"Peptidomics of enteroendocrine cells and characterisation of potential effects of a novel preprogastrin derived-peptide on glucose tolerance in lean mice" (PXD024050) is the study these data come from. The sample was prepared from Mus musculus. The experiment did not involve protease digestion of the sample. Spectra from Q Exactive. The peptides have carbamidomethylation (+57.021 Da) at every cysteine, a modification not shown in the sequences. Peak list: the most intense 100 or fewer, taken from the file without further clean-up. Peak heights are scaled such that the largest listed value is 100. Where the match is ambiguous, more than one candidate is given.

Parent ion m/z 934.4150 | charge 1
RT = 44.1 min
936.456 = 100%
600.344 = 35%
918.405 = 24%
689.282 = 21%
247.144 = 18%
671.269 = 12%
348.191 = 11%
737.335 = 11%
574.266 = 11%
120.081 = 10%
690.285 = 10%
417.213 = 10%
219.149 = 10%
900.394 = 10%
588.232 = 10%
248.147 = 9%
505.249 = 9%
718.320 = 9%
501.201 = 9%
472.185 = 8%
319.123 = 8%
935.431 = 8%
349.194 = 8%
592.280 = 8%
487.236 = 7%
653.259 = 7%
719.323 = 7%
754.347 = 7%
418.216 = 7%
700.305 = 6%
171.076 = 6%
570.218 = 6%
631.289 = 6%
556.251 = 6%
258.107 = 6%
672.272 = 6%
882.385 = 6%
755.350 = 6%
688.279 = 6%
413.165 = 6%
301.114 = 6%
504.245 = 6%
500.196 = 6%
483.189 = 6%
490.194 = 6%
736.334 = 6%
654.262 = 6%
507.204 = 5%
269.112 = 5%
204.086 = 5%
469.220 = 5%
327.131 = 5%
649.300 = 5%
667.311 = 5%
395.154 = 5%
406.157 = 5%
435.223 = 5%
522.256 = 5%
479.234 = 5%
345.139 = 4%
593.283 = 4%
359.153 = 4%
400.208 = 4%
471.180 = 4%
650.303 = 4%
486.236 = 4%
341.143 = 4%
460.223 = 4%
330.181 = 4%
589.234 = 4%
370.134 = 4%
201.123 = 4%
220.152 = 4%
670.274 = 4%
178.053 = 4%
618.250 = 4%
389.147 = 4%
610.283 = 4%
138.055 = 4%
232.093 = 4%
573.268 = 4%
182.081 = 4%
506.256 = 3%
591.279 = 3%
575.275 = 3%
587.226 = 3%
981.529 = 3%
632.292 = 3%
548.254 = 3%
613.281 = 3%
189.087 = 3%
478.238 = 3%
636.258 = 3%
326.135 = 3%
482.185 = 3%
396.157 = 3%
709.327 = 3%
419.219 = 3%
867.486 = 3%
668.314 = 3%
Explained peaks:
* 120.081 = imm(F)
* 182.081 = y1
* 219.149 = a2
* 220.152 = a2 iso1
* 247.144 = b2
* 269.112 = y2
* 326.135 = y3
* 348.191 = b3
* 395.154 = y4-H2O
* 413.165 = y4
* 417.213 = b4-H2O
* 435.223 = b4
* 482.185 = y5-H2O
* 500.196 = y5
* 504.245 = b5-H2O
* 522.256 = b5
* 587.226 = y6
* 591.279 = b6-H2O
* 670.274 = y7-H2O
* 688.279 = y7
ID: FVTSSSGSY
Chance of being right: 0.99
Modified residues: none
Molecular formula: C41H59N9O16
Monoisotopic mass: 933.4080 Da
Error: -0.3 ppm
Share of listed intensity explained: 17%
Bonds covered: 7 of 8
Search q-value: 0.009
Species: Mus musculus
Order not fixed by the main ion series: F1-V2